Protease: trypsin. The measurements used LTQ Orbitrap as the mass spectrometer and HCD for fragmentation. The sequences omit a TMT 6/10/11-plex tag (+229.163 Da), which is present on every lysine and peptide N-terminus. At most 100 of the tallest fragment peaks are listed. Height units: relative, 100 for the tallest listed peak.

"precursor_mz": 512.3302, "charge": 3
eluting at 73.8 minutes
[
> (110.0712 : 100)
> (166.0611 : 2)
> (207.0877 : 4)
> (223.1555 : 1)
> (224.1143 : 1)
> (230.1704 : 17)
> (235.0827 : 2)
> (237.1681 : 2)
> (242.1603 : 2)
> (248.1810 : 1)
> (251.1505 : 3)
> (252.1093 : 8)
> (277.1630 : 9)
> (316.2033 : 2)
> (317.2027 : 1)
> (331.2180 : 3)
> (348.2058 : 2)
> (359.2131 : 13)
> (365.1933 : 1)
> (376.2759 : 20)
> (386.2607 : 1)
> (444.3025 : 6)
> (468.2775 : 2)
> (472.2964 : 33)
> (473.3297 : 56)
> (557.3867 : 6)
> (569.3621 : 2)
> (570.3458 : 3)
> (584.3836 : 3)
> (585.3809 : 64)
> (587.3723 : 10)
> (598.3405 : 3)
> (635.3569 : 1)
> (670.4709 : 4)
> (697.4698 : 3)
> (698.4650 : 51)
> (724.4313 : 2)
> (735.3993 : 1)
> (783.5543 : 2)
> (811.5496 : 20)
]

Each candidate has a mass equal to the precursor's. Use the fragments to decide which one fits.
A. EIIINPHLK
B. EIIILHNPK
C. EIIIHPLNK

B fits best.

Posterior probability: 99%
Assigned peaks: 110.0712 imm H; 223.1555 internal LH-CO; 224.1143 internal HN-CO; 230.1704 intact tag; 237.1681 y(2)^2; 251.1505 internal LH; 252.1093 internal HN; 331.2180 a(1); 359.2131 b(1); 365.1933 internal LHN; 376.2759 y(1); 444.3025 a(2); 472.2964 b(2); 473.3297 y(2); 557.3867 a(3); 569.3621 y(3)-H2O; 570.3458 y(3)-NH3; 585.3809 b(3); 587.3723 y(3); 670.4709 a(4); 698.4650 b(4); 724.4313 y(4); 783.5543 a(5); 811.5496 b(5)